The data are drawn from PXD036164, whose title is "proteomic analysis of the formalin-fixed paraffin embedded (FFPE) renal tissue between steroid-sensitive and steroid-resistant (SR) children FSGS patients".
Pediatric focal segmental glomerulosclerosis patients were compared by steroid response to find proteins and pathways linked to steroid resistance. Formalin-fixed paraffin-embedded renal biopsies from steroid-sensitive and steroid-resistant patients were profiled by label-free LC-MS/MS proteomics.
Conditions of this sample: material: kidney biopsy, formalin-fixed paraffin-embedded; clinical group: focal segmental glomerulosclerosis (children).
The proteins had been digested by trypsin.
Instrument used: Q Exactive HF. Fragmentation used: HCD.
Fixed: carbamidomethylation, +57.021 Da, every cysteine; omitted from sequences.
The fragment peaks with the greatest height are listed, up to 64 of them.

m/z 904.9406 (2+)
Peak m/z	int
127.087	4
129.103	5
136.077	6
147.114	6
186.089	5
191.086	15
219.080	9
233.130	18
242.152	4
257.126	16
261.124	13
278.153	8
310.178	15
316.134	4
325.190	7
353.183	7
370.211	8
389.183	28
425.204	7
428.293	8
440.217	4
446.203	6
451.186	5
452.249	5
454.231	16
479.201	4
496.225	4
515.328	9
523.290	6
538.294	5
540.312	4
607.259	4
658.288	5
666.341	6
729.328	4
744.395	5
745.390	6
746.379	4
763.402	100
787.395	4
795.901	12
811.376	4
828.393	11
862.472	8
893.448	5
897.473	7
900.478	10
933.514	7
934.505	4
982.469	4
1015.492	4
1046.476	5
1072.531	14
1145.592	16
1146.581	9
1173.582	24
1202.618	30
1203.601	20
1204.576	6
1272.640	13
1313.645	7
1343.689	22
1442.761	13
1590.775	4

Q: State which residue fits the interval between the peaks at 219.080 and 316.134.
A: Measured gap 97.054 versus residue mass 97.053: a match to proline (P).

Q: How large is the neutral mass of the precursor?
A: With 1.00728 as the proton mass, (m/z − 1.00728) × 2 = 1807.867 Da.

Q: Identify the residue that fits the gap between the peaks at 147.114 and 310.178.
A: Gap 163.064: tyrosine (Y), residue mass 163.063.

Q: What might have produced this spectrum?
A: M[Oxidation]APYQGPDAVPGALDYK [near certain, 99%]

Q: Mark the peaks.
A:
m/z 129.103: y1-H2O
m/z 136.077: imm. Y
m/z 147.114: y1
m/z 186.089: internal QG
m/z 191.086: a2
m/z 219.080: b2
m/z 233.130: internal PY-CO
m/z 242.152: internal GAL
m/z 261.124: internal PY
m/z 310.178: y2
m/z 316.134: b3
m/z 325.190: internal AVPG
m/z 389.183: internal PYQ
m/z 425.204: y3
m/z 446.203: internal PYQG
m/z 454.231: internal PGALD
m/z 479.201: b4
m/z 538.294: y4
m/z 607.259: b5
m/z 658.288: internal PYQGPD
m/z 666.341: y6
m/z 745.390: y7-H2O
m/z 746.379: y7-NH3
m/z 763.402: y7
m/z 787.395: y15-NH3++
m/z 795.901: y15++
m/z 862.472: y8
m/z 933.514: y9
m/z 982.469: b10-CH4SO
m/z 1046.476: b10
m/z 1145.592: y11
m/z 1202.618: y12
m/z 1313.645: y13-NH3
m/z 1590.775: y15

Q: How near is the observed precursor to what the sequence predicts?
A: The calculated m/z equals 904.9298; accordingly, the error equals +11.9 ppm.

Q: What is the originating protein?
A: Alpha-actinin-4 (ACTN4, O43707), residues 883 to 899.

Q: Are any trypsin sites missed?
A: There are none.